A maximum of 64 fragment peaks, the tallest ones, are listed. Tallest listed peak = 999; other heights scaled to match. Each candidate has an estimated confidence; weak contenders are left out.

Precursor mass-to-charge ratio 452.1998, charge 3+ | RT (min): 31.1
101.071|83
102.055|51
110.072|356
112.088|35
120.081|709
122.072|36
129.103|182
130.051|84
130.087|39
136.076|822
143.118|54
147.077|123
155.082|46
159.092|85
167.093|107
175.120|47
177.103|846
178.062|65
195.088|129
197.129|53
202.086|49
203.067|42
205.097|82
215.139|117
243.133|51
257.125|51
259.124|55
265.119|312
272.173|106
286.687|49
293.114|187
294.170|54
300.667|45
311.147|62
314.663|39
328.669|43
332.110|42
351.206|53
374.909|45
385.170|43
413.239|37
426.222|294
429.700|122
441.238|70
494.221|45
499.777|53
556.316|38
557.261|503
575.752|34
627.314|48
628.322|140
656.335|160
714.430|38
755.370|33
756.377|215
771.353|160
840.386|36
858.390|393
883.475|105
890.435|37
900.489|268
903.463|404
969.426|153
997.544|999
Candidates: {"GFYESDVMGRGH": 0.99}
Theoretical neutral mass: 1353.5772 Da; Precursor error: +0.3 ppm; Share of listed intensity explained: 56%; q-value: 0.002; Protein: Alpha-2-macroglobulin (A2M, P01023); Organism: Homo sapiens; Measured neutral mass: 1353.578 Da; Residues the ladder does not order: G1-F2, G9-H12
Assignments: 102.055 (imm E); 110.072 (imm H); 112.088 (imm R-NH3); 120.081 (imm F); 136.076 (imm Y); 177.103 (a2); 195.088 (y2-H2O); 203.067 (int. SD); 205.097 (b2); 265.119 (int. YE-CO); 293.114 (int. YE); 328.669 (y6 2+); 332.110 (int. ESD); 426.222 (y4); 429.700 (y8 2+); 494.221 (y9 2+); 557.261 (y5); 575.752 (y10 2+); 656.335 (y6); 771.353 (y7); 840.386 (y8-H2O); 858.390 (y8); 969.426 (y9-H2O)

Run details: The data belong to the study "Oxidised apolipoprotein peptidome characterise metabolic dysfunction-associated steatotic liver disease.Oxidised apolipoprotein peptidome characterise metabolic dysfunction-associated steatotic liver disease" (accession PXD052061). This sample is of Homo sapiens origin. Experimental condition: material: serum. Protease: none. Which instrument? Q Exactive.